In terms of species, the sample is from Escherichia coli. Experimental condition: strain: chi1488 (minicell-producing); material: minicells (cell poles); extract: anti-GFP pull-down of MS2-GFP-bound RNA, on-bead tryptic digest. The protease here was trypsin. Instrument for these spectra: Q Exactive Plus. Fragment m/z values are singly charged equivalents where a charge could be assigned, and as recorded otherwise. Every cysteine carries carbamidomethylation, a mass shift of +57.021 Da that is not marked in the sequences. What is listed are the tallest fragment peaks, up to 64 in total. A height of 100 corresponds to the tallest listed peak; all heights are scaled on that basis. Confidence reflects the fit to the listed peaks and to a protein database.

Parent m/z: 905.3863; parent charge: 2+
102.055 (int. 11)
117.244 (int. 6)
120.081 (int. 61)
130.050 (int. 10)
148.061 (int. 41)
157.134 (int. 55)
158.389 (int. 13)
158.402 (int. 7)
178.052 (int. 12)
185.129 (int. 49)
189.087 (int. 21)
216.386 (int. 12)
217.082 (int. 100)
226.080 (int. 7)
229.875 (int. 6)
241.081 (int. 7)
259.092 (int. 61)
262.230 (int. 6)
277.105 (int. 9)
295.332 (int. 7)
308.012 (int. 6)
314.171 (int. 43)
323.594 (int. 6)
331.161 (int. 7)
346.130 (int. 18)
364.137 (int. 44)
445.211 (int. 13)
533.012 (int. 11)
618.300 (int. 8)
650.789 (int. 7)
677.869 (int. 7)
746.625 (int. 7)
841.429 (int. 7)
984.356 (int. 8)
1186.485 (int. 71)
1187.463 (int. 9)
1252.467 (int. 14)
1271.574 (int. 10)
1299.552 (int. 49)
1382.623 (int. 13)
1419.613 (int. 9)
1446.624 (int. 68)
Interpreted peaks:
102.055  immonium E
120.081  immonium F
130.050  y1-H2O
148.061  y1
157.134  a2
185.129  b2
189.087  int SE-CO
217.082  int SE
259.092  y2-H2O
277.105  y2
314.171  b3
346.130  y3-H2O
364.137  y3
445.211  b4
1186.485  b11
1252.467  y11
1271.574  a12
1299.552  b12
1446.624  b13
ID: ALEMIDM[Oxidation]HGGDLFSEE (99%)
Modified residues: oxidation on M7 | Elemental formula: C76H116N18O29S2 | Calculated monoisotopic mass: 1808.7597 Da | Precursor error: -0.9 ppm | Explained intensity: 80% | Bonds covered: 9 of 15 | Neutral mass: 1808.758 Da | Order not shown by the fragments: A1-L2, D6-D11